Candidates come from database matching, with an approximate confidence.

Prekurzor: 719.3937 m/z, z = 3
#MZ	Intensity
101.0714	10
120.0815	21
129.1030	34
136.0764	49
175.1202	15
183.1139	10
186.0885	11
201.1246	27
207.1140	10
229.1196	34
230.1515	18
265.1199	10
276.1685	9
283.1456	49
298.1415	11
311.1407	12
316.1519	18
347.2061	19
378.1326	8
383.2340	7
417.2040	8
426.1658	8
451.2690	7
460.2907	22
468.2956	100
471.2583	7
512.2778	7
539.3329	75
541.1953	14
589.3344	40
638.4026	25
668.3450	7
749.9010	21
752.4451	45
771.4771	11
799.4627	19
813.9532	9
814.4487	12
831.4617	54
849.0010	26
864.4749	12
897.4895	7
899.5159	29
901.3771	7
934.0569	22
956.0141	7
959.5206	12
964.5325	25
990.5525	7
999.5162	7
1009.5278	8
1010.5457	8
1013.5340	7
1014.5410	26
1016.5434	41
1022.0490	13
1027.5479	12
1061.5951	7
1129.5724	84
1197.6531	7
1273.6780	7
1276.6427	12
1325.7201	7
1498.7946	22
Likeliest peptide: LDSLTKPQGSLGQLEEIATR
Conf.: near certain
Modifications: none
Molecular formula: C92H158N26O33
Calculated mass: 2155.1485 Da
Error: +5.0 ppm
Cleavages seen: 16 of 19
Neutral mass: 2155.159 Da
Fragment matches:
831.4617,y7
1016.5434,y9
589.3344,y5
229.1196,b2
201.1246,a2
964.5325,y18^2+
460.2907,y4
1498.7946,y14
749.9010,y14^2+
347.2061,y3
316.1519,b3
175.1202,y1
1022.0490,y19^2+
814.4487,y15^2+ isotope
1027.5479,b10
959.5206,y8
864.4749,y16^2+
298.1415,b3-H2O
101.0714,imm. Q
813.9532,y15^2+
276.1685,y2
417.2040,internal DSLT
1273.6780,y12
1013.5340,y19-NH3^2+
999.5162,y9-NH3
1325.7201,b13
1197.6531,b12
512.2778,b5-H2O
471.2583,y8-H2O^2+
956.0141,y18-NH3^2+
Further peaks fit a co-eluting peptide: YFDDFNVAPPVR, charge 2, m/z 720.35; its peaks: b2 311.1407, b3 426.1658, y4 468.2956, y5 539.3329, b4 541.1953, y6 638.4026, y7 752.4451, y8 899.5159, b7 901.3771, y9 1014.5410, y10 1129.5724, y11 1276.6427

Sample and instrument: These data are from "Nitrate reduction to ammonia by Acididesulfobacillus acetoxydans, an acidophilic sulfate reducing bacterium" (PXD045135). The biological material was derived from Acididesulfobacillus acetoxydans. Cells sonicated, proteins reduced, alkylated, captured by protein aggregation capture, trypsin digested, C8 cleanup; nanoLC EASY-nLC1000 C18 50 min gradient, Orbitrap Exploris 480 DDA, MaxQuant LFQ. Experimental condition: strain: DSM 29876; material: cells; medium: anoxic basal medium with glycerol and yeast extract; time: mid-exponential phase; treatment: nitrate as electron acceptor (20 mM nitrate). The protease used was trypsin. The instrument was Orbitrap Exploris 480, and the fragmentation method was HCD.